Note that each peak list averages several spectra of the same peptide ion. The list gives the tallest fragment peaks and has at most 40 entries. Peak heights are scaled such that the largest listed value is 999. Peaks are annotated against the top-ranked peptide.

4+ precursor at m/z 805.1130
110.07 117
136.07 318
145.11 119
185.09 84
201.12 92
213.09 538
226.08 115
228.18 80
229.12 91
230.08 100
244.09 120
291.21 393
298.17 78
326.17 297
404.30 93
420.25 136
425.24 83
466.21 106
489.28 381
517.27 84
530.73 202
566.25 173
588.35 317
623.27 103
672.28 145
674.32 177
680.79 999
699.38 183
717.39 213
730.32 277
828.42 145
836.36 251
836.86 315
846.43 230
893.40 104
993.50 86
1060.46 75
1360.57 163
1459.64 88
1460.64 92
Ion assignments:
- b_10²⁺, 680.79
- PD internal, 213.09
- y_3-H3PO4, 489.28
- y_4-H3PO4, 588.35
- b_13²⁺ 13C, 836.86
- PDL internal, 326.17
- b_11²⁺, 730.32
- b_13²⁺, 836.36
- y_6-H3PO4, 846.43
- y_5-H3PO4, 717.39
- b_7²⁺, 530.73
- b_4, 674.32
- b_8²⁺, 566.25
- b_10, 1360.57
- b_10-NH3²⁺, 672.28
- y_2, 420.25
- EN internal, 244.09
- cleaved tag, 145.11
- EN-H2O internal, 226.08
- b_6²⁺, 466.21
- b_9²⁺, 623.27
- ND internal, 230.08
- b_11 13C, 1460.64
- DL-CO internal, 201.12
- DL internal, 229.12
- b_11, 1459.64
- y_7-H3PO4, 993.50
- PD-CO internal, 185.09
- VPDL internal, 425.24
- b_7, 1060.46
Proposed sequence: (itraq4)-REEDEQEANDVPDLVENFEEVS(ph)K(itraq4)E - 0.99
PTMs: an iTRAQ 4-plex tag on the N-terminus, phosphorylation on S22 and an iTRAQ 4-plex tag on K23 | Formula: C126[13C]6H206N33[15N]2O56P | Intensity explained: 79% | Stretches of unproven order: R1-D4, E5-Q6, P12-D13, L14-S22, K23-E24

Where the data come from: In terms of species, the sample is from Plasmodium falciparum. The technique used to fragment the peptides was HCD.